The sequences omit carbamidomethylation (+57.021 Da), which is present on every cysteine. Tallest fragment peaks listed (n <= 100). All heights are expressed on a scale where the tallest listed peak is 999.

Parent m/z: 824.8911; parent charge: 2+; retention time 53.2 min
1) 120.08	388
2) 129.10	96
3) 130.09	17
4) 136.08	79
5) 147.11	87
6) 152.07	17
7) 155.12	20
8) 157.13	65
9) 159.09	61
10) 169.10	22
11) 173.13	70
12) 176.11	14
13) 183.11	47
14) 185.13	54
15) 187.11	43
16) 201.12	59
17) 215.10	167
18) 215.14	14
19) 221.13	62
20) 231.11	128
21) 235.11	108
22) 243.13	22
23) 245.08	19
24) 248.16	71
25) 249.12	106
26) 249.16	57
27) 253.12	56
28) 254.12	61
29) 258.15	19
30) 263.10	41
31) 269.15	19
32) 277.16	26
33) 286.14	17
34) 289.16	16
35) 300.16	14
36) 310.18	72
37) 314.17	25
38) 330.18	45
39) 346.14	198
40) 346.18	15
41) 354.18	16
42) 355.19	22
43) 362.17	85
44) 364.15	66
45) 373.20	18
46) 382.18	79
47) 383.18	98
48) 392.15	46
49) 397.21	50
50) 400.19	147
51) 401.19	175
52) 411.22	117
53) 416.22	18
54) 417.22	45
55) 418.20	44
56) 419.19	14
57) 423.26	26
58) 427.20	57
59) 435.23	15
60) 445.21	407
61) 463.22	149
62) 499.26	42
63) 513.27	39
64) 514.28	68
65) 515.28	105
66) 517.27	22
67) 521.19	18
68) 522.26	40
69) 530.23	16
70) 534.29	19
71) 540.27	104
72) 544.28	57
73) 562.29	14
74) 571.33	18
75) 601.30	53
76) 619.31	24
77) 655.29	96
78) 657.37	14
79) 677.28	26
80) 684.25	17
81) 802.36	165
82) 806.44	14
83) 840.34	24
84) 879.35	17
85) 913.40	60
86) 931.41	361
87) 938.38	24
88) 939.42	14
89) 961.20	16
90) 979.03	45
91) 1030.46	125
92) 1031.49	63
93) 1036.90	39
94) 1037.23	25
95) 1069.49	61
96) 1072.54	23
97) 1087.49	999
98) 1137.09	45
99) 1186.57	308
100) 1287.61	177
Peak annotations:
147.11: y1
248.16: y2
411.22: y3
540.27: y4
655.29: y5
802.36: y6
931.41: y7
1087.49: y9
1186.57: y10
1287.61: y11
215.10: b2
362.17: b3
463.22: b4
562.29: b5
619.31: b6
129.10: y1-H2O
130.09: y1-NH3
522.26: y4-H2O
913.40: y7-H2O
1069.49: y9-H2O
445.21: b4-H2O
544.28: b5-H2O
601.30: b6-H2O
187.11: a2
435.23: a4
534.29: a5
173.13: internal TV-CO
183.11: internal TV-H2O
201.12: internal TV
221.13: internal FT-CO
231.11: internal FT-H2O
235.11: internal DF-CO
245.08: internal DE
249.12: internal FT
258.15: internal TVG
263.10: internal DF
286.14: internal GVE
346.14: internal DFT-H2O
364.15: internal DFT
392.15: internal EFD
521.19: internal EFDE
120.08: immonium F
136.08: immonium Y
Best candidate: VDFTVGVEFDEYTK (almost certain)
PTMs: none | Chemical formula: C76H109N15O26 | Theoretical neutral mass: 1647.7668 Da | Explained intensity: 69% | From protein: Retinol-binding protein 2 (RBP2, P50120) | Location: 63-76 | Protein's organism: Homo sapiens | Observed mass: 1647.768 Da

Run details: Organism(s): Homo sapiens. Acquired with HCD fragmentation.